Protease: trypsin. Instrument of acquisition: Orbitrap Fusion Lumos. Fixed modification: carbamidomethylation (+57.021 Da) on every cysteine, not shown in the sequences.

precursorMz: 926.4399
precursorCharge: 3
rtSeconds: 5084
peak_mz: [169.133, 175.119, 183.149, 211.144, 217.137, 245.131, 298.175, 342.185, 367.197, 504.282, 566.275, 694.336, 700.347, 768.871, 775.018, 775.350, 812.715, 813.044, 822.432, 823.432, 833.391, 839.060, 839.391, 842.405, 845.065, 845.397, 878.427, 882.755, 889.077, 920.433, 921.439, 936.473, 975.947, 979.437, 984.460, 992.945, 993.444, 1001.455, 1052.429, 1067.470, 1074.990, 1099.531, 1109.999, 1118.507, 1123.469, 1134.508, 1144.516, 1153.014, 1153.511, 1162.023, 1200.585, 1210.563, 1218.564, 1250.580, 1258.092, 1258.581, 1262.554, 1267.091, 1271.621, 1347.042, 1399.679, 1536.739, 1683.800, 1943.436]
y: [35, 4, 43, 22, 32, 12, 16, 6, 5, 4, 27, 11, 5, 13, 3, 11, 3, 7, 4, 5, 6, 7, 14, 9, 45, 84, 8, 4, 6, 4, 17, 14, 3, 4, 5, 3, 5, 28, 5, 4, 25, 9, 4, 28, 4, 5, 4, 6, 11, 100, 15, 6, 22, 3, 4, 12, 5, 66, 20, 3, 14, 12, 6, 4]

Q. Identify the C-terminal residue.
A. Arginine (R).

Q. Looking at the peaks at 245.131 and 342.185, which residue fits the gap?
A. The difference is 97.054, which corresponds to proline (P), residue mass 97.053.

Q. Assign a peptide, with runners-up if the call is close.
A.
1) LMPLSSFCSAFHQATYNKQPMYR: very strong, 99%

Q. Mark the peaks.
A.
- 175.12: y1
- 566.28: y4
- 694.34: y5
- 822.43: y6
- 936.47: y7
- 1099.53: y8
- 1200.59: y9
- 1271.62: y10
- 1399.68: y11
- 700.35: y11++
- 1536.74: y12
- 768.87: y12++
- 1683.80: y13
- 842.41: y13++
- 1001.46: y16++
- 1074.99: y17++
- 1118.51: y18++
- 1162.02: y19++
- 1218.56: y20++
- 812.72: y20+++
- 1267.09: y21++
- 845.07: y21+++
- 245.13: b2
- 342.19: b3
- 992.95: y16-NH3++
- 1110.00: y18-NH3++
- 1153.01: y19-H2O++
- 1153.51: y19-NH3++
- 1258.09: y21-H2O++
- 1258.58: y21-NH3++
- 217.14: a2
- 920.43: precursor-H2O+++
- 183.15: internal PL-CO
- 211.14: internal PL
- 298.18: internal PLS
- 813.04: y20+++ M+1
- 845.40: y21+++ M+1
- 993.44: y16-NH3++ M+1